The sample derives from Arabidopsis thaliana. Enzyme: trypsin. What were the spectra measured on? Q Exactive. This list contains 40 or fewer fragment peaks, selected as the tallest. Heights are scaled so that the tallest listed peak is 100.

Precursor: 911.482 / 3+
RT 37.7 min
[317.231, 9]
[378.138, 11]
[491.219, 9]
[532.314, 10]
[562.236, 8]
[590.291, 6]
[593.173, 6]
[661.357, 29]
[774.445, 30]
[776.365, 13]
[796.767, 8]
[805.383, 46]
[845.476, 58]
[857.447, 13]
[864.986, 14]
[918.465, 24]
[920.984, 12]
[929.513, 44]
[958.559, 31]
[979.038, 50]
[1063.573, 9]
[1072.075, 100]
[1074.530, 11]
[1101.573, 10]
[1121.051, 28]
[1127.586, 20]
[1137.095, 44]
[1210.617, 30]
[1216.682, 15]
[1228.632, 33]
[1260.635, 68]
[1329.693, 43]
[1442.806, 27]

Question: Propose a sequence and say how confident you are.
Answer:
- VLTM[+15.9949]EWVEGTKLNEQLAIESQGLK	99%

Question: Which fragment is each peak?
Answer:
  378.138 internal-TM[+15.9949]E
  491.219 internal-LTM[+15.9949]E
  532.314 y5
  562.236 internal-M[+15.9949]EWV
  590.291 b5
  661.357 y6
  774.445 y7
  776.365 b6
  845.476 y8
  864.986 y16^2+
  920.984 y17-NH3^2+
  929.513 y17^2+
  958.559 y9
  979.038 y18^2+
  1063.573 y19-NH3^2+
  1072.075 y19^2+
  1127.586 y20-H2O^2+
  1228.632 b22-NH3^2+
  1260.635 y22^2+
  1329.693 y12
  1442.806 y13

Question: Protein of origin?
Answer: Protein ACTIVITY OF BC1 COMPLEX KINASE 3, chloroplastic (ABC1K3, Q9MA15), residues 331 to 354; the same sequence is also encoded elsewhere (other genes: 1).

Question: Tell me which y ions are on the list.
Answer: y5, y6, y7, y8, y9, y12, y13, y16, y17, y18, y19 and y22.